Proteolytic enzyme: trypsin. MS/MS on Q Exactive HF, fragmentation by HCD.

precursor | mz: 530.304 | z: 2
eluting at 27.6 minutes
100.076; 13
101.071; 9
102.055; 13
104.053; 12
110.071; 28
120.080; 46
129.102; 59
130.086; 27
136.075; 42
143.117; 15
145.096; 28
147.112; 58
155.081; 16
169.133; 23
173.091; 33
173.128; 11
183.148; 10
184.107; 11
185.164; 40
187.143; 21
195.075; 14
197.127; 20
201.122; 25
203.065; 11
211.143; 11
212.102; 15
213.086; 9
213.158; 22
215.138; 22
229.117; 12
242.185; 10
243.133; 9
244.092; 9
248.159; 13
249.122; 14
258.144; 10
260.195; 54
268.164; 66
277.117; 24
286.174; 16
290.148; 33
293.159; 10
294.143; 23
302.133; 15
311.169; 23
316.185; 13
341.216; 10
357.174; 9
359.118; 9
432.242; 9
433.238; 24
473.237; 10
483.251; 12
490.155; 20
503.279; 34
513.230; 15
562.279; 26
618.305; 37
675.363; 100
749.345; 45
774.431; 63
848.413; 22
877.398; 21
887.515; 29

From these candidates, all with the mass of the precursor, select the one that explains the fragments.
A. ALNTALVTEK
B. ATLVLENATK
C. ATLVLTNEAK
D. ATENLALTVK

Final answer: B, ATLVLENATK.

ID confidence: firm
Assignments:
102.06,imm(E)
129.10,y1-H2O
130.09,y1-NH3
145.10,a2
147.11,y1
155.08,b2-H2O
173.09,b2
248.16,y2
268.16,b3-H2O
286.17,b3
357.17,internal LEN
433.24,y4
562.28,y5
675.36,y6
774.43,y7
887.52,y8